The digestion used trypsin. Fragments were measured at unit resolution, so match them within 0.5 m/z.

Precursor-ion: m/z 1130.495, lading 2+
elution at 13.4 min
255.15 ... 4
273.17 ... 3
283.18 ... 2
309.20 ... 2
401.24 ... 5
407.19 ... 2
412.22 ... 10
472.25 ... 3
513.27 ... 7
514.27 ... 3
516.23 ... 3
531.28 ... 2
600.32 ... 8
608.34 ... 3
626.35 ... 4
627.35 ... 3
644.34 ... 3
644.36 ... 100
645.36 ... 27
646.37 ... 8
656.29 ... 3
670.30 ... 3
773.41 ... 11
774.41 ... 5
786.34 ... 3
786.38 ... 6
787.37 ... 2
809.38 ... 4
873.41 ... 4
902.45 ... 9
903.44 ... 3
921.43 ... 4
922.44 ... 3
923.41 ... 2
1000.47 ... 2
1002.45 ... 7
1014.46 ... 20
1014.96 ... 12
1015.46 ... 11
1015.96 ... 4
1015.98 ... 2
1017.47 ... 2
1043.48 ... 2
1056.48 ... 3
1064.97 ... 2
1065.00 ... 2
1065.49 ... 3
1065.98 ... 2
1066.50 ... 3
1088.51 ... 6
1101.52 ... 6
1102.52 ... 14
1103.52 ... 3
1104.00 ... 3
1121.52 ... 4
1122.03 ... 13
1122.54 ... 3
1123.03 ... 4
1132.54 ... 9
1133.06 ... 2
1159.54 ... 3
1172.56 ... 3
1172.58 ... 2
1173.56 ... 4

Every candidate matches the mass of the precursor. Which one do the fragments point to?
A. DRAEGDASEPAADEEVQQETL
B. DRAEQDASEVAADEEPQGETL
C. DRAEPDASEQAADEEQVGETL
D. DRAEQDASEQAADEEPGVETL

B (DRAEQDASEVAADEEPQGETL). Counting the matched b and y ions gives 5 for A, 16 for B, 5 for C and 7 for D.

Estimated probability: 99%
Peak identities:
255.15,b2-NH3
401.24,y4-H2O
472.25,b4
600.32,b5
626.35,y6-H2O
644.36,y6
645.36,y6 isotope
773.41,y7
774.41,y7 isotope
786.38,b7
787.37,b7 isotope
873.41,b8
902.45,y8
903.44,y8 isotope
1000.47,y9-NH3
1002.45,b9
1014.46,b19 2+
1017.47,y9
1088.51,y10
1101.52,b10
1121.52,p-H2O 2+
1159.54,y11
1172.56,b11